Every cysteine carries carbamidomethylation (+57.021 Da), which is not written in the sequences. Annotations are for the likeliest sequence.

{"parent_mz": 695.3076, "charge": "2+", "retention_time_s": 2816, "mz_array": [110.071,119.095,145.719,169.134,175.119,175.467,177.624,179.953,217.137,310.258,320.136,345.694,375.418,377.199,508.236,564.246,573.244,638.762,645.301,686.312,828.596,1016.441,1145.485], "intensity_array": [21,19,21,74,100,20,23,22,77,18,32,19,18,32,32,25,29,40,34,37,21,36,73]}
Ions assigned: y1 175.119, a2 217.137, y9 1145.485, y10^2 638.762, prec-H2O^2 686.312, y8 1016.441, y5 645.301, y4 508.236, y3 377.199, y9^2 573.244, y9-H2O^2 564.246, H immonium 110.071
Best match: LMEDQQHMAMR (confident)
PTMs: none | Calculated monoisotopic mass: 1388.5999 Da | Mass error: +0.5 ppm | Explained intensity: 65% | Backbone bonds with an ion: 7 of 10 | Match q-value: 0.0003 | From protein: MHC class II regulatory factor RFX1 (Rfx1, P48377)

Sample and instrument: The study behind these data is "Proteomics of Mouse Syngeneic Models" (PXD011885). Sample organism: Mus musculus. Lysis in 100 mM sodium carbonate; 20,000 g pellet as membrane fraction solubilised in RIPA; FASP digestion with trypsin/LysC; nano-LC C18 EASY-Spray column on Q Exactive, label-free (LFQ). Experimental condition: strain: EMT6; tumor type: breast cancer; extract: membrane-enriched fraction. Enzyme: trypsin. Tandem mass spectra were obtained on Q Exactive by means of HCD fragmentation.